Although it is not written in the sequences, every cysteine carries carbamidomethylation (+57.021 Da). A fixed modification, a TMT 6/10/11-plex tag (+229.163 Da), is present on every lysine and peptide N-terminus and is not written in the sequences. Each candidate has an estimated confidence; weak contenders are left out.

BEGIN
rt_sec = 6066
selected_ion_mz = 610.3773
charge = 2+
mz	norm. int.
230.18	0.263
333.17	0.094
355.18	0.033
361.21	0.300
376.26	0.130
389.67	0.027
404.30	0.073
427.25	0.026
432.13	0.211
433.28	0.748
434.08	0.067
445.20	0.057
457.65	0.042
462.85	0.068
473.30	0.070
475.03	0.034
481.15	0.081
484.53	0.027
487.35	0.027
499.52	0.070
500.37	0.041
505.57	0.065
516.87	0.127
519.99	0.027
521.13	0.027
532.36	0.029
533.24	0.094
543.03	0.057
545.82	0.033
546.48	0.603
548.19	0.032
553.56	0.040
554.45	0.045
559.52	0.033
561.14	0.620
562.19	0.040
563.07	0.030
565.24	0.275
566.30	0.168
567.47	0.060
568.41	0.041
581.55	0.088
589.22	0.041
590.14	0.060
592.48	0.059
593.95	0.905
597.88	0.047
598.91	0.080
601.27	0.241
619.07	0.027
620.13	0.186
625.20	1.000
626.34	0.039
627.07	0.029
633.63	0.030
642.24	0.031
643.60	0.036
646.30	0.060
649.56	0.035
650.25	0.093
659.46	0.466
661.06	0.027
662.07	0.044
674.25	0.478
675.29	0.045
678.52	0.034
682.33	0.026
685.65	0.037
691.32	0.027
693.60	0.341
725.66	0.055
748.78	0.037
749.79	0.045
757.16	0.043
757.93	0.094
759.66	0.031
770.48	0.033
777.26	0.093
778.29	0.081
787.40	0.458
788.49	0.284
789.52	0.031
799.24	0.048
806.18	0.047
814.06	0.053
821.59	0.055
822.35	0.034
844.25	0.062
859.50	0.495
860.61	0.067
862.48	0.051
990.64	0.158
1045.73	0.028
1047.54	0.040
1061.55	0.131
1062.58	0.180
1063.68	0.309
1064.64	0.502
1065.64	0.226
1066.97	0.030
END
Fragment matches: y1 +K (376.26), y2 +G (433.28), y3 +L (546.48), y4 +L (659.46), y5 +E (788.49), y6 +A (859.50), b1 +M (361.21), b2 +A (432.13), b3 +E (561.14), b4 +L (674.25), b5 +L (787.40), y5-H2O (770.48), a1 (333.17), a2 (404.30), a3 (533.24), precursor-H2O++ (601.27), y2 M+1 (434.08), b3 M+1 (562.19), b4 M+1 (675.29), y5 M+1 (789.52), y6 M+1 (860.61)
Proposed peptide: MAELLGK (prob. 0.99)
PTMs: only the fixed ones; Error: -0.9 ppm; Explained intensity: 42%; Backbone bonds with an ion: 6 of 6; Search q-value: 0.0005; From protein: Delta-1-pyrroline-5-carboxylate dehydrogenase 12A1 (PAPYR_7217, A0ABQ8UDH5); Location: 117-123; Protein's organism: Paratrimastix pyriformis; Neutral mass: 1218.740 Da

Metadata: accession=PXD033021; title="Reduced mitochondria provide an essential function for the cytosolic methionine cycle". Taxonomy: Paratrimastix pyriformis. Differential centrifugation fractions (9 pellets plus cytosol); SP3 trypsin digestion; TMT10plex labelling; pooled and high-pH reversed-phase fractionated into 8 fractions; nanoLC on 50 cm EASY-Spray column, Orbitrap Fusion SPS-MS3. Sample details: material: cells; tmt channels: differential centrifugation subcellular fractions (LOPIT). Digested with trypsin. Spectra were recorded on Orbitrap Fusion using CID fragmentation. The fragment scans are low resolution (about ±0.5 m/z).